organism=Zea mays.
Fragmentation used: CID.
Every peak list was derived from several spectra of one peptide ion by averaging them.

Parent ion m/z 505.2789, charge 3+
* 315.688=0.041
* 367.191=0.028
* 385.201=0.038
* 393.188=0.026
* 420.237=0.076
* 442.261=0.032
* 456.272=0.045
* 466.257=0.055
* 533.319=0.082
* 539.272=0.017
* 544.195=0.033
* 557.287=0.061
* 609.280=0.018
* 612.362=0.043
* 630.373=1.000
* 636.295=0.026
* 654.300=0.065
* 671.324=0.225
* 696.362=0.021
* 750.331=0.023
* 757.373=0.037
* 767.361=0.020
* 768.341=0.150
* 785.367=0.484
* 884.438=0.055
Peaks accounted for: 420.237: y(4), 533.319: y(5) +L, 630.373: y(6) +P, 315.688: y(6)++, 442.261: b(4), 557.287: b(5) +D, 671.324: b(6) +N, 785.367: b(7) +N, 393.188: b(7)++, 884.438: b(8) +V, 612.362: y(6)-H2O, 539.272: b(5)-H2O, 654.300: b(6)-NH3, 767.361: b(7)-H2O, 768.341: b(7)-NH3, 757.373: a(7), 385.201: int(PLSS)
Top hit: KLAEDNNVPLSSVK [99%]
PTMs: none
Molecular formula: C65H112N18O23
Theoretical neutral mass: 1512.8148 Da
Intensity explained: 91%